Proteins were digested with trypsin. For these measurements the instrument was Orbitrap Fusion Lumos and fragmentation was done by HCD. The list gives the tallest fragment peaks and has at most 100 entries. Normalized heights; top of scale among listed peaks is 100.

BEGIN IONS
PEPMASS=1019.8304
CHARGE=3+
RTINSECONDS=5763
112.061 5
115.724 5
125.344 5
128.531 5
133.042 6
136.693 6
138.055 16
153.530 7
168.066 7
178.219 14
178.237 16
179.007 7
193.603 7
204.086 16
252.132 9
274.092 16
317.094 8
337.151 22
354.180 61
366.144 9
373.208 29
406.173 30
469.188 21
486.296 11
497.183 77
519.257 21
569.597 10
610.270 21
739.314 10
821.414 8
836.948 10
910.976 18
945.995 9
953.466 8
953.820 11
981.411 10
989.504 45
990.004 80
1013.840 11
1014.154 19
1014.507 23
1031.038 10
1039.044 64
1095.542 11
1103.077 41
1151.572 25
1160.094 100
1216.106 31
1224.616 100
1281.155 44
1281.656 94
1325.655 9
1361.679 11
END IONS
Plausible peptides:
* (pyro)-QPAGC(cam)LENQVSAFLEEIC(cam)REKEIPEK, probability 90%
Formula: C131H209N35O45S2
Calculated mass: 3056.4583 Da
Mass error: +3.6 ppm
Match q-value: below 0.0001
Observed mass: 3056.469 Da
Matched peaks: immonium C(cam) = 133.042 | a3 = 252.132 | b4 = 337.151 | y3 = 373.208 | a5 = 469.188 | y4 = 486.296 | b5 = 497.183 | b6 = 610.270 | b7 = 739.314 | y13++ = 836.948 | y15++ = 945.995 | b9 = 981.411 | y16++ = 989.504 | y16++ isotope = 990.004 | p-H2O+++ = 1013.840 | p-NH3+++ = 1014.154 | y17++ = 1039.044 | y18++ = 1103.077 | y19-NH3++ = 1151.572 | y19++ = 1160.094 | y20-NH3++ = 1216.106 | y20++ = 1224.616 | y21++ = 1281.155 | y21++ isotope = 1281.656